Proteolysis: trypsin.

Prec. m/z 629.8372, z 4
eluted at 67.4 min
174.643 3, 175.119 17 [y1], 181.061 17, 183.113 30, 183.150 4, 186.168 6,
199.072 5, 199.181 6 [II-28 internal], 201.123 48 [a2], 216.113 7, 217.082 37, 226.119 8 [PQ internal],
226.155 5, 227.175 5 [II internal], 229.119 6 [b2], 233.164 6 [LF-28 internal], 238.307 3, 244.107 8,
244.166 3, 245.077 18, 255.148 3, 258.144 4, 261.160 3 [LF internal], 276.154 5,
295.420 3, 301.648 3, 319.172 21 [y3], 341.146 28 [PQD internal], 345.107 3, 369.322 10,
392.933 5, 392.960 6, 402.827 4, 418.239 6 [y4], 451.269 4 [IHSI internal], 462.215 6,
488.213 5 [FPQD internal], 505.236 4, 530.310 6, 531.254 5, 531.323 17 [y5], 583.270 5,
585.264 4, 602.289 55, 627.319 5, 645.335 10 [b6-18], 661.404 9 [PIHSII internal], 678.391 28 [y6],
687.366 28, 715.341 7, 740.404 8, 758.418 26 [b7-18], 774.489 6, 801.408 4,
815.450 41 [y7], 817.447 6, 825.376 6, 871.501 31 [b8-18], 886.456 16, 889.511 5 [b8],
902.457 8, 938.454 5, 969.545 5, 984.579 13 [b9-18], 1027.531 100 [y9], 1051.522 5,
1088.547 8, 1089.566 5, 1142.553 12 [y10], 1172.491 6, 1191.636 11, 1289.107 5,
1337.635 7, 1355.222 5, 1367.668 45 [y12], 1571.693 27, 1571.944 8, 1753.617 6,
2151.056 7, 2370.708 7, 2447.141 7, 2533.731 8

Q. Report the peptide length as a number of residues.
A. Peptide length = 22 residues.

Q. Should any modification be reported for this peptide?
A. No modification to report.

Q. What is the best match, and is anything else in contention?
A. EVPIHSIILFPQDPDHFLVGSR
Estimated confidence: 99%

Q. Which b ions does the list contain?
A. b2 and b8.

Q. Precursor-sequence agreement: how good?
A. Calc. m/z 629.8379, error -1.1 ppm.